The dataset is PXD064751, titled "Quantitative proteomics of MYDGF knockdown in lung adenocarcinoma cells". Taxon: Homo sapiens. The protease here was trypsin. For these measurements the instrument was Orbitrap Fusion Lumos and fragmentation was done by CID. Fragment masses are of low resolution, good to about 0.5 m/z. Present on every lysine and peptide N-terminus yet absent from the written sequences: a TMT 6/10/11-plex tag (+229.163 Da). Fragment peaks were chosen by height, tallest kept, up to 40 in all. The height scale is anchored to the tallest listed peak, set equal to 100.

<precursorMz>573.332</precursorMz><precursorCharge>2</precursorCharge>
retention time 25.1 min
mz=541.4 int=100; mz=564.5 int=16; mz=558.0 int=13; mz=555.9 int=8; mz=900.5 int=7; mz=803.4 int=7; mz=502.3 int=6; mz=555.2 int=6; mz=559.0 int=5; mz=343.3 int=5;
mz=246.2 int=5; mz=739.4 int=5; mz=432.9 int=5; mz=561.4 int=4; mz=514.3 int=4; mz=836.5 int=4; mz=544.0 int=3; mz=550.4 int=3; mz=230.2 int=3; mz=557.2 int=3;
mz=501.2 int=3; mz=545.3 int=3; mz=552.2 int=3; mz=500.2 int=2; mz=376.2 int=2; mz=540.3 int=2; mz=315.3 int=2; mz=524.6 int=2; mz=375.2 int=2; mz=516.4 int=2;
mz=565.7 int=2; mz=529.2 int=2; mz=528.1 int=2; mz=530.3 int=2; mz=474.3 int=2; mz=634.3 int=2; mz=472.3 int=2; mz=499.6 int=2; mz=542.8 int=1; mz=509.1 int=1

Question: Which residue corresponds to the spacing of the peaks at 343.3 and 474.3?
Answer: Difference 131.0, in line with methionine (M) (residue mass 131.0).

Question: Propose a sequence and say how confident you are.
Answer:
1. IMLSPEAR (98%)

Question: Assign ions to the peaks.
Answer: 246.2 = y2, 315.3 = a1, 343.3 = b1, 375.2 = y3, 474.3 = b2, 564.5 = prec-18^2, 803.4 = y7, 900.5 = b6

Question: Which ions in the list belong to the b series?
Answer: b1, b2 and b6.

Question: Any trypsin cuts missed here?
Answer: It has none.

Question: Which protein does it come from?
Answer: NAD kinase (NADK, O95544), residues 368 to 375.

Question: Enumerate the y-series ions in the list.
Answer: y2, y3 and y7.